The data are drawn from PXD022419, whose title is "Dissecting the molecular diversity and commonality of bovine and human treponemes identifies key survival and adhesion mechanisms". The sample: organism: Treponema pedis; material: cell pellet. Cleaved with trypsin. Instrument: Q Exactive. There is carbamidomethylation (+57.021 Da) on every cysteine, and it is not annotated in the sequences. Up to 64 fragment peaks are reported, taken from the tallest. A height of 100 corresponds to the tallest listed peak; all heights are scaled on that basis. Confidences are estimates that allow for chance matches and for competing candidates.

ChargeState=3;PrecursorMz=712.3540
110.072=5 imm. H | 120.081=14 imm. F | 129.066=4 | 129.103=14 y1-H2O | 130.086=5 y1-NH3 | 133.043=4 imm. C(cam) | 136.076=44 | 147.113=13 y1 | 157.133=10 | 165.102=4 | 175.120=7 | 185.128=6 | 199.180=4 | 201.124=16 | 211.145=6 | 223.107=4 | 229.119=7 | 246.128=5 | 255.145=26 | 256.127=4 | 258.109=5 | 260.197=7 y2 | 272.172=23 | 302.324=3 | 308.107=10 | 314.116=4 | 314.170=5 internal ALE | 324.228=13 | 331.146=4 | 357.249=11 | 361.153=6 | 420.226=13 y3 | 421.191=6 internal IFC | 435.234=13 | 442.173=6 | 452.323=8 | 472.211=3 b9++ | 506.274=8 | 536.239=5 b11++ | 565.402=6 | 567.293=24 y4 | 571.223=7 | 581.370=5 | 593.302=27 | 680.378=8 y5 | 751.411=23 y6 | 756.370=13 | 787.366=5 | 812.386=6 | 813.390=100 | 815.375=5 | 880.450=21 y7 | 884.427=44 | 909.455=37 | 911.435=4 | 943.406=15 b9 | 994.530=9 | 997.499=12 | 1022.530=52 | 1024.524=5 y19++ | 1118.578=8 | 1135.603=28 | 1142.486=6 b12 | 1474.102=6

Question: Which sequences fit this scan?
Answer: SM(+15.99)IGHCLGAAGALEAIFCIK [0.95]

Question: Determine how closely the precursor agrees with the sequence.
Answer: That is an error of +1.3 ppm, since the calculated m/z is 712.3531.